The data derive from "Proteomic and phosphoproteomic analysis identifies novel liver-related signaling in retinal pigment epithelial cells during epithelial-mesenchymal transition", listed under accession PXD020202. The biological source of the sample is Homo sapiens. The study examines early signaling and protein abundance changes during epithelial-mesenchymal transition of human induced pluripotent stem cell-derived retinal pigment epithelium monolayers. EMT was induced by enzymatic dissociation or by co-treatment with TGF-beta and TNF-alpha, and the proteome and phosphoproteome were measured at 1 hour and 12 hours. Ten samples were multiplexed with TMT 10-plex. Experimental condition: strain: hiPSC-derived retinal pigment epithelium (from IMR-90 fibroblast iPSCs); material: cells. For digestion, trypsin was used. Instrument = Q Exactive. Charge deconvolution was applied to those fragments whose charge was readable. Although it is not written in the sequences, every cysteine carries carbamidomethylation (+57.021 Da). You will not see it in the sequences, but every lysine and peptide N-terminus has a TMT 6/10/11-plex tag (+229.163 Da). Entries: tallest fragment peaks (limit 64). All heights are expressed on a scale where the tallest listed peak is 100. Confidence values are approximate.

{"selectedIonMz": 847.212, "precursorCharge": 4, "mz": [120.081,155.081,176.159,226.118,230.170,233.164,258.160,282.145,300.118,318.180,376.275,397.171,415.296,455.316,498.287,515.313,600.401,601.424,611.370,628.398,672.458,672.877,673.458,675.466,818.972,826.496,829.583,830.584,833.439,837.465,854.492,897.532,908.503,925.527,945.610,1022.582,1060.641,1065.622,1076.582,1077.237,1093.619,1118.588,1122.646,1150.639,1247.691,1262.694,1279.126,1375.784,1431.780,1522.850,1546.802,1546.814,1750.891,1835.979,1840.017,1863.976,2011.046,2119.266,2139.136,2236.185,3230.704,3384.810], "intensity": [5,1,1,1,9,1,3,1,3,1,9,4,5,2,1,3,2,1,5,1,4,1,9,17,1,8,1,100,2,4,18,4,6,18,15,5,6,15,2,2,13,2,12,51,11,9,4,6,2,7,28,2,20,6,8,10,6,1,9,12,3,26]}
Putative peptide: ERIPEAPAGPPSDFGLFLSDDDPKK
Est. probability: 95%
Modifications: only the fixed ones
Chemical formula: C145[13C]12H244N33[15N]3O46
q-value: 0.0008
Explained peaks:
mz,ion
830.584,y3
1150.639,b9
1546.802,b13
1750.891,b15
925.527,b6
854.492,b5
945.610,y4
1065.622,a8
1093.619,b8
2236.185,y16
1122.646,a9
1247.691,b10
1863.976,b16
1262.694,y7
376.275,y1
2139.136,y15
230.170,tag ion
826.496,a5
1840.017,y12
1522.850,y9
1835.979,a16
2011.046,b17
1375.784,y8
1060.641,y5
908.503,b6-17
1022.582,b7
120.081,immonium F
611.370,b3-17
397.171,int. PPSD
897.532,a6
837.465,b5-17
515.313,b2
258.160,b2(2+)
300.118,int. PSD
600.401,a3
455.316,int. PK
1076.582,b8-17
1431.780,b12
1118.588,y16(2+)
155.081,int. GP
318.180,int. FGL
672.877,b11(2+)
498.287,b2-17
226.118,int. PAG
282.145,int. PPS
628.398,b3